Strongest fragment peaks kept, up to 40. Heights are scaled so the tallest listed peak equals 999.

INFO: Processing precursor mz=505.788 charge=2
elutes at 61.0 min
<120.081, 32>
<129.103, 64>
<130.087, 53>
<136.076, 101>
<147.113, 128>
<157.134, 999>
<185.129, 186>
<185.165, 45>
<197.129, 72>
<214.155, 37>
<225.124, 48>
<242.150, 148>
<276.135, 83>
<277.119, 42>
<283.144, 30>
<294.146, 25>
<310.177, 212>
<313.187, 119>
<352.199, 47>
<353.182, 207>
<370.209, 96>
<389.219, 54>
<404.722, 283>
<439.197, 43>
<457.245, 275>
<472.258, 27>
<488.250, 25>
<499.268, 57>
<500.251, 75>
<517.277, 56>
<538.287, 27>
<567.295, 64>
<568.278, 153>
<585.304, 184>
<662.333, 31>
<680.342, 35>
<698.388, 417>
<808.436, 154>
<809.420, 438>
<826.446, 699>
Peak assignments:
Imm-F 120.081
y1-H2O 129.103
y1-NH3 130.087
Imm-Y 136.076
y1 147.113
a2 157.134
b2 185.129
int IQ-CO 214.155
int IQ 242.150
int QF 276.135
y2 310.177
b3 313.187
int QLQ 370.209
int LQF 389.219
int QFY 439.197
y3 457.245
int QLQF 517.277
y4-H2O 567.295
y4-NH3 568.278
y4 585.304
y5 698.388
y6-NH3 809.420
y6 826.446
Likeliest peptide: AIQLQFYK, probability 99%
Mods: none; Matched intensity: 79%; Bond coverage: 6 of 7; Observed mass: 1009.561 Da

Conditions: The sample is from Moorella thermoacetica ATCC 39073. Conditions of this sample: strain: ATCC 39073. Digested with trypsin. MS instrument: Orbitrap Fusion Lumos | fragmentation: HCD.